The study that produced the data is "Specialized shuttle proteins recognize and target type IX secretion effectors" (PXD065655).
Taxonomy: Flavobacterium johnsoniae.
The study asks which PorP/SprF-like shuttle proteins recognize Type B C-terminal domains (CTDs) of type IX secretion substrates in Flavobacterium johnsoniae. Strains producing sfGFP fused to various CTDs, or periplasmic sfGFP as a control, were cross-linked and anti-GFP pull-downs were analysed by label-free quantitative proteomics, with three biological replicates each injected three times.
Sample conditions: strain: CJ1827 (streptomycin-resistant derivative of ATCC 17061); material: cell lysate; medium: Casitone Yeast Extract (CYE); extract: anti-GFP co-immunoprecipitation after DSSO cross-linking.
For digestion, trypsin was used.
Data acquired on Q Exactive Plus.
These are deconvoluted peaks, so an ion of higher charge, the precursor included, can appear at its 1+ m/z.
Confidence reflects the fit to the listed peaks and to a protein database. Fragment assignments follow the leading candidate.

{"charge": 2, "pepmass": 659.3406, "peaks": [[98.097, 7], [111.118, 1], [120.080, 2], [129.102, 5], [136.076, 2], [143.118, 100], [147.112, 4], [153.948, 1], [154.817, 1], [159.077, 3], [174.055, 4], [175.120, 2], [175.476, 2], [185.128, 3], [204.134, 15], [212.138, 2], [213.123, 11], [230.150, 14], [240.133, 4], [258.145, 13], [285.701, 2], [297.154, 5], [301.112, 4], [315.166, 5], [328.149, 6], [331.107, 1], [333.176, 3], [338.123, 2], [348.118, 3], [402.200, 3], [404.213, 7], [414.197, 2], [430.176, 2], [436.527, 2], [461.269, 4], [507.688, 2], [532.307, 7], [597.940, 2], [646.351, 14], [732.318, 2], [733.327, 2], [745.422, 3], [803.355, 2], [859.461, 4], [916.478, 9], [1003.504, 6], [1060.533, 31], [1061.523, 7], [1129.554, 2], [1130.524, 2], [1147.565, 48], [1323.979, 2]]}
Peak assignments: 143.118 a1; 1147.565 y12; 1060.533 y11; 230.150 a2; 646.351 y6; 258.145 b2; 916.478 y9; 532.307 y5; 1003.504 y10; 129.102 y1-18; 315.166 b3; 297.154 b3-18; 240.133 b2-18; 147.112 y1; 461.269 y4; 859.461 y8; 745.422 y7; 402.200 b4; 159.077 internal-AS; 1130.524 y12-17; 1129.554 y12-18
Ranking:
1. (+57.02)-ISGSGNVNASNLK	70%
2. something unlisted	30%
Observed mass: 1316.667 Da